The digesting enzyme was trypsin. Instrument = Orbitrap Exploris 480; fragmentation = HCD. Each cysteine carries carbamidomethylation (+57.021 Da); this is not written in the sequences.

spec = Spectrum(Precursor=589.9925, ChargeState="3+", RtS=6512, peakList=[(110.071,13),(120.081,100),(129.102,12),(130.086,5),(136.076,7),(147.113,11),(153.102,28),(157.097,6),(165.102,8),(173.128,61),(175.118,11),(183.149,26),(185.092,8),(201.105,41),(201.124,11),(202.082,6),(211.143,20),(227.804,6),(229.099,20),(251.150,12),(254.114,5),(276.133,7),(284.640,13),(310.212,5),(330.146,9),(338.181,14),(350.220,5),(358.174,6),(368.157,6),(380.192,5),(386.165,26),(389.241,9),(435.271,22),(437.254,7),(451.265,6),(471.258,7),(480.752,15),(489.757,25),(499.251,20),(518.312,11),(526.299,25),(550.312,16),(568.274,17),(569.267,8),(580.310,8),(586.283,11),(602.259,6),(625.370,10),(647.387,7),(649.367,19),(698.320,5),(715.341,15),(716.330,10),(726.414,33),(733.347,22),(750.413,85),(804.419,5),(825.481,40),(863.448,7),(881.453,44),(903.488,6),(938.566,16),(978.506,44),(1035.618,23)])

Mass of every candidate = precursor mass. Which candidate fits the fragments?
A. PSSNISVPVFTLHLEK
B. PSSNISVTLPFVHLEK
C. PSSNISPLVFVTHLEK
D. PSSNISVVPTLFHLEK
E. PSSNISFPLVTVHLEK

E, sequence PSSNISFPLVTVHLEK.

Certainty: 0.99
Fragment annotation: 147.113 -> y1, 389.241 -> y3, 526.299 -> y4, 625.370 -> y5, 726.414 -> y6, 825.481 -> y7, 938.566 -> y8, 1035.618 -> y9, 518.312 -> y9²⁺, 185.092 -> b2, 386.165 -> b4, 499.251 -> b5, 586.283 -> b6, 733.347 -> b7, 129.102 -> y1-H2O, 130.086 -> y1-NH3, 254.114 -> b3-H2O, 368.157 -> b4-H2O, 568.274 -> b6-H2O, 715.341 -> b7-H2O, 716.330 -> b7-NH3, 157.097 -> a2, 358.174 -> a4, 471.258 -> a5, 173.128 -> int. IS-CO, 183.149 -> int. PL-CO, 201.124 -> int. IS, 202.082 -> int. SN, 211.143 -> int. PL, 251.150 -> int. HL, 310.212 -> int. PLV, 338.181 -> int. TVH, 350.220 -> int. VHL, 380.192 -> int. HLE, 451.265 -> int. TVHL, 647.387 -> int. PLVTVH, 110.071 -> H immonium, 120.081 -> F immonium